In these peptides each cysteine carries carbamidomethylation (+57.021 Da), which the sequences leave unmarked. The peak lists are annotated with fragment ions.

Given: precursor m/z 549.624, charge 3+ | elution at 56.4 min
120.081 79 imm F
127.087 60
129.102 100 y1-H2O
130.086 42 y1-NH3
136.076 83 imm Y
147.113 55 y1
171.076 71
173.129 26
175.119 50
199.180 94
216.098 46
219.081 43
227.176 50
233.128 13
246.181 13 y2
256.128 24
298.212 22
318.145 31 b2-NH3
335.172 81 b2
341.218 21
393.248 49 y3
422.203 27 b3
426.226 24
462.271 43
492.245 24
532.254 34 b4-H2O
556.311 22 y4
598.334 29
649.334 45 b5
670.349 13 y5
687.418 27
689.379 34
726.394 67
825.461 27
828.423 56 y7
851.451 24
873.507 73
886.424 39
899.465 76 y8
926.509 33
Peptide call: YK[Carbamyl]SQVVAGTNYFVK (prob. 0.85) or none of these (prob. 0.15)
PTMs: carbamylation on K2; Molecular formula: C76H115N19O22; Monoisotopic mass: 1645.8464 Da; Backbone bonds with an ion: 10 of 13; Neutral mass: 1645.850 Da

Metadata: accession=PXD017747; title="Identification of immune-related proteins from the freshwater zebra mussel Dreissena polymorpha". Species: Dreissena polymorpha. Digestion of the proteins employed trypsin. Data were collected on Q Exactive HF.